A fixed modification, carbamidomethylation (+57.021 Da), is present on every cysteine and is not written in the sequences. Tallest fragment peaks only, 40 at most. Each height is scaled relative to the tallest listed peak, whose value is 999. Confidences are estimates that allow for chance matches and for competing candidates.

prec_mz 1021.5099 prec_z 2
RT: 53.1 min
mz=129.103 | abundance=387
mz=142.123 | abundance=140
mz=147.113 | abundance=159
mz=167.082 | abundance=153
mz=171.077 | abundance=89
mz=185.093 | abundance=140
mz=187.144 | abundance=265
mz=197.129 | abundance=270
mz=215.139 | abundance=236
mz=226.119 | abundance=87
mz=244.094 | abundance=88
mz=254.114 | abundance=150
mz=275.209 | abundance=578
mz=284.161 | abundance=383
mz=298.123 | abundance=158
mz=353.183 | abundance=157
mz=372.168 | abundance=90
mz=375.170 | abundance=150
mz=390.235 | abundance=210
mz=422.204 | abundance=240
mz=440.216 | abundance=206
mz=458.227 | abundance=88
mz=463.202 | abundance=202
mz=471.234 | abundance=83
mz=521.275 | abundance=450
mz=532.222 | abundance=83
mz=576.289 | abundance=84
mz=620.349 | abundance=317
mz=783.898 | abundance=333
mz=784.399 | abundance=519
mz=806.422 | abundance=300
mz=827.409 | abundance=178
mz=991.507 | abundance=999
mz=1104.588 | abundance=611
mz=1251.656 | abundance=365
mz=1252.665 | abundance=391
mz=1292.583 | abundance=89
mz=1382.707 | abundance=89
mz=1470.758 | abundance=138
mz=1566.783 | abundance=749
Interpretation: LTSSSPSMFIGQWVMDKK
Match probability: 0.99
Modifications: none | Elemental formula: C91H144N22O27S2 | Matched intensity: 85% | Bond coverage: 13 of 17 | Protein match: Alsin (ALS2, Q96Q42) | Location: 1143-1160 | Organism: Homo sapiens | Precursor neutral mass: 2041.005 Da | Order taken from the database: L1-T2, P6-S7, G11-Q12
Peaks accounted for: y8 (991.507) | y13 (1566.783) | y9 (1104.588) | y2 (275.209) | y13++ 13C (784.399) | y4 (521.275) | y10 13C (1252.665) | y1-H2O (129.103) | b3-H2O (284.161) | y10 (1251.656) | y13++ (783.898) | y5 (620.349) | y6 (806.422) | b2-H2O (197.129) | a2 (187.144) | b2 (215.139) | y3 (390.235) | internal-PSMF (463.202) | y14++ (827.409) | y1 (147.113) | internal-SP-H2O (167.082) | internal-MDK (375.170) | internal-SP (185.093) | internal-GQW (372.168) | y11 (1382.707) | b5-H2O (458.227) | internal-PSMFI (576.289) | internal-GQWV (471.234) | internal-WVMD (532.222)

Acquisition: The sample is from Homo sapiens. Proteins were digested with trypsin. MS2 fragmentation method: HCD.